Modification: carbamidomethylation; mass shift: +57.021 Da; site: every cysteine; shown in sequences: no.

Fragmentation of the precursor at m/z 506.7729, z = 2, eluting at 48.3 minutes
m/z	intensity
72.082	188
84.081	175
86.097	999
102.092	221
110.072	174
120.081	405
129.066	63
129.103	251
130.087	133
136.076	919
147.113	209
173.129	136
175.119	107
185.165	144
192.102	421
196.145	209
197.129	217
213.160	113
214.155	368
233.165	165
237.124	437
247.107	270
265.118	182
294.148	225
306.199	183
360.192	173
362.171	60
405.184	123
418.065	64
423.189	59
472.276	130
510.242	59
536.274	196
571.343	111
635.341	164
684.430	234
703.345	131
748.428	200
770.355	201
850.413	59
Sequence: YTLVLEM[Oxidation]K
Match probability: 0.99
Mods: oxidation on M7 | Precursor error: +0.2 ppm | Intensity explained: 63% | From protein: Mitochondrial import inner membrane translocase subunit TIM50-C (ttm50, Q9W4V8) | Residues: 229-236 | Observed mass: 1011.531 Da | Order taken from the database: Y1-T2
Peak identities: {"72.082": "imm. V", "84.081": "imm. K-NH3", "86.097": "imm. L/I", "129.103": "y1-H2O", "130.087": "y1-NH3", "136.076": "imm. Y", "147.113": "y1", "185.165": "internal LV-CO", "213.160": "internal LV", "237.124": "a2", "247.107": "b2-H2O", "265.118": "b2", "294.148": "y2", "360.192": "b3-H2O", "405.184": "y3-H2O", "423.189": "y3", "472.276": "y4-CH4SO", "536.274": "y4", "571.343": "y5-CH4SO", "635.341": "y5", "684.430": "y6-CH4SO", "748.428": "y6"}

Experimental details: Taxon: Drosophila melanogaster. Experimental condition: material: flight muscle. Protease: trypsin. Data were collected with HCD fragmentation on Q Exactive HF.